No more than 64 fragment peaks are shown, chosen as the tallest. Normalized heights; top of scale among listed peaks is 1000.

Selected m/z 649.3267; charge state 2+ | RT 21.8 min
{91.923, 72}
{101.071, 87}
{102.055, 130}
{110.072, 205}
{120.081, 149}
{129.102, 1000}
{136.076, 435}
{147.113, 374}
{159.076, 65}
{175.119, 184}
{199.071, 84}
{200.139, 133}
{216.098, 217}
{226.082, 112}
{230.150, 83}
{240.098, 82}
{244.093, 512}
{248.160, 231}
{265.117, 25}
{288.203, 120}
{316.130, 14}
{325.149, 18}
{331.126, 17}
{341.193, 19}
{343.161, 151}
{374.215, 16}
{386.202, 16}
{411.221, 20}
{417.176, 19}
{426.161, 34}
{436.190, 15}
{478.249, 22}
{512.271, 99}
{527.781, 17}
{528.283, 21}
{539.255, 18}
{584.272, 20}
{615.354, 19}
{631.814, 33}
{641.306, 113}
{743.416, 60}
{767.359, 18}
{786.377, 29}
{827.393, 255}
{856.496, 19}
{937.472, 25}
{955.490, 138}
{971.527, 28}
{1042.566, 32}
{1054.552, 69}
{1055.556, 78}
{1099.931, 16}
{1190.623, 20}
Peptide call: NEVKWETYTK
Certainty: 0.99
Modified residues: none; Chemical formula: C59H88N14O19; Precursor mass error: +2.9 ppm; Explained intensity: 71%; Cleavages seen: 7 of 9; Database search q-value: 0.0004; Neutral mass: 1296.639 Da; Residues the ladder does not order: N1-E2, W5-E6
Fragment matches:
{91.923, 72} unassigned
{101.071, 87} unassigned
{102.055, 130} imm E
{110.072, 205} unassigned
{120.081, 149} unassigned
{129.102, 1000} y_1-H2O+
{136.076, 435} imm Y
{147.113, 374} y_1+
{159.076, 65} unassigned
{175.119, 184} unassigned
{199.071, 84} unassigned
{200.139, 133} unassigned
{216.098, 217} a_2+
{226.082, 112} b_2-H2O+
{230.150, 83} y_2-H2O+
{240.098, 82} unassigned
{244.093, 512} b_2+
{248.160, 231} y_2+
{265.117, 25} internal-TY
{288.203, 120} unassigned
{316.130, 14} internal-WE
{325.149, 18} b_3-H2O+
{331.126, 17} unassigned
{341.193, 19} unassigned
{343.161, 151} b_3+
{374.215, 16} unassigned
{386.202, 16} unassigned
{411.221, 20} y_3+
{417.176, 19} internal-WET
{426.161, 34} unassigned
{436.190, 15} unassigned
{478.249, 22} y_7++
{512.271, 99} y_4+
{527.781, 17} y_8++
{528.283, 21} y_8++ iso1
{539.255, 18} unassigned
{584.272, 20} unassigned
{615.354, 19} unassigned
{631.814, 33} unassigned
{641.306, 113} unassigned
{743.416, 60} unassigned
{767.359, 18} unassigned
{786.377, 29} b_6+
{827.393, 255} y_6+
{856.496, 19} unassigned
{937.472, 25} y_7-H2O+
{955.490, 138} y_7+
{971.527, 28} unassigned
{1042.566, 32} unassigned
{1054.552, 69} y_8+
{1055.556, 78} y_8+ iso1
{1099.931, 16} unassigned
{1190.623, 20} unassigned

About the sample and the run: The protease used was trypsin. Note that the instrument was Q Exactive HF.